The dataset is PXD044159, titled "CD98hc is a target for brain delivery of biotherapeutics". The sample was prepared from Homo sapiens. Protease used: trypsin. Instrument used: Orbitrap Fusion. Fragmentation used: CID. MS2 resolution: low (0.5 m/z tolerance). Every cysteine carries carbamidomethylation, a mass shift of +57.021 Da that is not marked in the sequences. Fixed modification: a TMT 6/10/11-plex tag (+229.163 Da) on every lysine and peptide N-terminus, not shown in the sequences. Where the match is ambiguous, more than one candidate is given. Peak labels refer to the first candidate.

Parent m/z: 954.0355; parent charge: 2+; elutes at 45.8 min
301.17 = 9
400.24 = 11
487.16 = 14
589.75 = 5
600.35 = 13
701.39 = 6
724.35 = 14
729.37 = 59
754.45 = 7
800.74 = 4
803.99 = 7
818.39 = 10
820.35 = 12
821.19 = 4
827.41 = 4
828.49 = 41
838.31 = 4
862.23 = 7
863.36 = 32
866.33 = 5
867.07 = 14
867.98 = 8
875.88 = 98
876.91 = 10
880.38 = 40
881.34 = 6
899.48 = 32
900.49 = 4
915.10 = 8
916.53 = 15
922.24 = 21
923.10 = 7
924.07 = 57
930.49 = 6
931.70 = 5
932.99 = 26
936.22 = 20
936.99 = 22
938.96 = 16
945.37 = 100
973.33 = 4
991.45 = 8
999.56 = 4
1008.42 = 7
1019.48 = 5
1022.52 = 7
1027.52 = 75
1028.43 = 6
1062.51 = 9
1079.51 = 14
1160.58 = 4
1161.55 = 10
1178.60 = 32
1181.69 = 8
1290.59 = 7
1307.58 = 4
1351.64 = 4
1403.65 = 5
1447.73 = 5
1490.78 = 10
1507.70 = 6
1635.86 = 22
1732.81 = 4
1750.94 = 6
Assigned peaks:
* 880.38 = y8
* 1008.42 = y9
* 1079.51 = y10
* 1178.60 = y11
* 589.75 = y11++
* 1307.58 = y12
* 1507.70 = y14
* 754.45 = y14++
* 803.99 = y15++
* 301.17 = b1
* 400.24 = b2
* 487.16 = b3
* 600.35 = b4
* 729.37 = b5
* 828.49 = b6
* 899.48 = b7
* 1027.52 = b8
* 1181.69 = b10
* 1635.86 = b14
* 818.39 = b14++
* 1732.81 = b15
* 867.07 = b15++
* 863.36 = y8-NH3
* 991.45 = y9-NH3
* 1062.51 = y10-NH3
* 1160.58 = y11-H2O
* 1161.55 = y11-NH3
* 1290.59 = y12-NH3
* 1403.65 = y13-NH3
* 1490.78 = y14-NH3
* 701.39 = a5
* 999.56 = a8
* 945.37 = parent-H2O++
* 881.34 = y8 M+1
* 900.49 = b7 M+1
* 1028.43 = b8 M+1
Top hit: AVSLEVAQPGPSNRPR, 0.99
Modifications: only the fixed ones | Calculated monoisotopic mass: 1906.0587 Da | Intensity explained: 61% | Bond coverage: 11 of 15 | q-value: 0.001 | Protein: Basement membrane-specific heparan sulfate proteoglycan core protein (HSPG2, P98160) | Location: 1508-1523 | Protein's organism: Homo sapiens | Stretches of unproven order: P9-G10, P11-R14